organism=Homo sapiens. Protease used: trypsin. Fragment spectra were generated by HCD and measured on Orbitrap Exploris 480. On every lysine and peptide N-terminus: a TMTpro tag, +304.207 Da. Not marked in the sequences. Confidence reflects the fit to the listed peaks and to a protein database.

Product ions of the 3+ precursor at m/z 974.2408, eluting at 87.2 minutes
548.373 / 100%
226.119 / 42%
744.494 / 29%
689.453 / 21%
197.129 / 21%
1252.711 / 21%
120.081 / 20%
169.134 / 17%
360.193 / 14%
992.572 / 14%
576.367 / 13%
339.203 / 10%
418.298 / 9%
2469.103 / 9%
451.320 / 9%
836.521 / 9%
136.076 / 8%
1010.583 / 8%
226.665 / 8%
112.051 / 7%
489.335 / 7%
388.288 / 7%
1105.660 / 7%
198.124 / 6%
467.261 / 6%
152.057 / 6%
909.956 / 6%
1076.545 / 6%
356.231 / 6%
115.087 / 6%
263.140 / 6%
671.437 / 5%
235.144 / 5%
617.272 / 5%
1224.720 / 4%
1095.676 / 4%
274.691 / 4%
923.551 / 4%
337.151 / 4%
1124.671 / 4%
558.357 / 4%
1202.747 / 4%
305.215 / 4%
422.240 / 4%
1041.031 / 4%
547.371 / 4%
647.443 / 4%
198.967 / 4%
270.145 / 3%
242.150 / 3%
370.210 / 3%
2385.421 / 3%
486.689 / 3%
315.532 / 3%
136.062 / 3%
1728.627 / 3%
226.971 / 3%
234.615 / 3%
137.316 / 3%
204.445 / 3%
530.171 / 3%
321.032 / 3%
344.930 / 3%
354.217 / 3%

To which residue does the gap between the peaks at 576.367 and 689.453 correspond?
Observed 113.086, residue mass 113.084, matched to leucine or isoleucine (L/I).

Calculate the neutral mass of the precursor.
Neutral mass: 2919.701 Da; formula: (m/z − 1.00728) × 3.

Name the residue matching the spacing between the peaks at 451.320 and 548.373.
The peaks are 97.053 apart, matching proline (P) with residue mass 97.053.

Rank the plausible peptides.
- LASLFSSLEPQIQPVYVPVPK [0.99]

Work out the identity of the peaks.
451.320: y1+, 548.373: y2+, 274.691: y2++, 647.443: y3+, 744.494: y4+, 1202.747: y8+, 418.298: b1+, 489.335: b2+, 576.367: b3+, 689.453: b4+, 836.521: b5+, 923.551: b6+, 1010.583: b7+, 1252.711: b9+, 558.357: b3-H2O+, 671.437: b4-H2O+, 992.572: b7-H2O+, 1105.660: b8-H2O+, 1224.720: a9+, 169.134: int. PV-CO, 197.129: int. PV, 198.124: int. PQ-CO, 226.119: int. PQ, 235.144: int. VY-CO, 242.150: int. QI, 263.140: int. VY, 339.203: int. PQI, 360.193: int. PVY, 370.210: int. QIQ, 467.261: int. PQIQ, 120.081: F immonium, 136.076: Y immonium, 305.215: tag ion

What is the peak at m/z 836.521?
That's b5+ at m/z 836.521, in other words the first 5 residues (LASLF), charge 1+.

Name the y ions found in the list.
y1, y2, y3, y4 and y8.